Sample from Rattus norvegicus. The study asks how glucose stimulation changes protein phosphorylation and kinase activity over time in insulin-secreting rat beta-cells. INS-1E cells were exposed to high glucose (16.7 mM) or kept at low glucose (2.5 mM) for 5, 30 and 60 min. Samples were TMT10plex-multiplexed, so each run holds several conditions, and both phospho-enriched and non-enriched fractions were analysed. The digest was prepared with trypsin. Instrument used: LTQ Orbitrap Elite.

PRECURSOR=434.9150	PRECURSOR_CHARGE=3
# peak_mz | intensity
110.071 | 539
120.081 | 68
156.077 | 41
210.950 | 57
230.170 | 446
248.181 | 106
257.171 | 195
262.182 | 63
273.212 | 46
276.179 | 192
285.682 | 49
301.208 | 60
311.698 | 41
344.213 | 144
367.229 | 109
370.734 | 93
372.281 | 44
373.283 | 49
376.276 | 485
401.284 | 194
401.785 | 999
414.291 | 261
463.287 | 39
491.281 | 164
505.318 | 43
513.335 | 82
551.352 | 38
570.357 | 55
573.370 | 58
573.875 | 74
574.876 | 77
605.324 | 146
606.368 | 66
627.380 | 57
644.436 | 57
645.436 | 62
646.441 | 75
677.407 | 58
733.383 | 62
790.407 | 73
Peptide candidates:
1) [TMT6plex]-NFNAGGHK[TMT6plex] [very strong, 99%]
Modifications: a TMT 6/10/11-plex tag on the N-terminus and a TMT 6/10/11-plex tag on K8
Mass error: -1.1 ppm
Share of listed intensity explained: 47%
Backbone bonds with an ion: 7 of 7
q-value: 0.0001
Protein: Non-selective voltage-gated ion channel VDAC3 (Vdac3, Q9R1Z0)
Location: 267-274
Organism: Rattus norvegicus
Order not fixed by the main ion series: none
Assigned peaks: 110.071 = H immonium | 120.081 = F immonium | 230.170 = intact tag | 257.171 = y_2 2+ | 285.682 = y_3 2+ | 344.213 = b_1 | 376.276 = y_1 | 463.287 = a_2 | 491.281 = b_2 | 513.335 = y_2 | 570.357 = y_3 | 605.324 = b_3 | 627.380 = y_4 | 733.383 = b_5 | 790.407 = b_6